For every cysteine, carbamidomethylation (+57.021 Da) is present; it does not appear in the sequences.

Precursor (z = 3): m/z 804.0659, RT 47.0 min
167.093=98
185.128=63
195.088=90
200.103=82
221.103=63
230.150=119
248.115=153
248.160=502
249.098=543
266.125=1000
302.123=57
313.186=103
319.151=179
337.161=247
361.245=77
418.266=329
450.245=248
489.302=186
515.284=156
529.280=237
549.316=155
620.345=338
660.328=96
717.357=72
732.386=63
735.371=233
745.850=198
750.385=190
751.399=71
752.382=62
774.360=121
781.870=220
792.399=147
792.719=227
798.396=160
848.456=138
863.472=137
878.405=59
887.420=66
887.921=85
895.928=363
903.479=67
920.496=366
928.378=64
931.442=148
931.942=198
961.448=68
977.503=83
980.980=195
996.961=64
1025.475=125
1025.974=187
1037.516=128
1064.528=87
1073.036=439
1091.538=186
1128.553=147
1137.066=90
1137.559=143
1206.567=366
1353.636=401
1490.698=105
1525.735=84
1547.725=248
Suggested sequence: HQAIVSNIGHFDNEIDMAGLTK (prob. 0.99)
Chemical formula: C104H164N30O34S; Error: +0.5 ppm; Matched intensity: 90%; Bonds covered: 20 of 21; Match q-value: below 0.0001; Organism: Frankia alni; Precursor neutral mass: 2409.176 Da; Order not fixed by the main ion series: T21-K22
Peak labels: 266.125 [b2] | 249.098 [b2-NH3] | 248.160 [y2] | 1073.036 [y20(2+)] | 1353.636 [y12] | 920.496 [b9] | 1206.567 [y11] | 895.928 [b16(2+)] | 620.345 [y6] | 418.266 [y4] | 450.245 [b4] | 1547.725 [y14] | 337.161 [b3] | 529.280 [b10(2+)] | 735.371 [y7] | 781.870 [b14(2+)] | 745.850 [y13(2+)] | 931.942 [y17(2+) iso1] | 980.980 [y18(2+)] | 750.385 [b7] | 1025.974 [b19(2+) iso1] | 489.302 [y5] | 1091.538 [y10] | 319.151 [b3-H2O] | 798.396 [precursor-NH3(3+)] | 549.316 [b5] | 248.115 [b2-H2O] | 931.442 [y17(2+)] | 1128.553 [y21-NH3(2+)] | 1137.559 [y21(2+) iso1] | 848.456 [y8] | 863.472 [b8] | 1037.516 [y19(2+)] | 1025.475 [b19(2+)] | 774.360 [y14(2+)] | 230.150 [y2-H2O] | 1490.698 [y13] | 313.186 [int QAI] | 167.093 [int GH-CO] | 660.328 [b12(2+)] | 1137.066 [y21(2+)] | 195.088 [int GH] | 1064.528 [y20-NH3(2+)] | 887.921 [y16(2+)] | 977.503 [y9] | 200.103 [int QA] | 361.245 [y3] | 961.448 [b17(2+)] | 887.420 [b16-NH3(2+)] | 996.961 [b18(2+)] | 185.128 [int AI] | 732.386 [b7-H2O]

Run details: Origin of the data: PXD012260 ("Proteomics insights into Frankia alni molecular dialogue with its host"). Origin (species): Frankia alni ACN14a. The sample: strain: ACN14a. Protease used: trypsin. Data acquired on Q Exactive.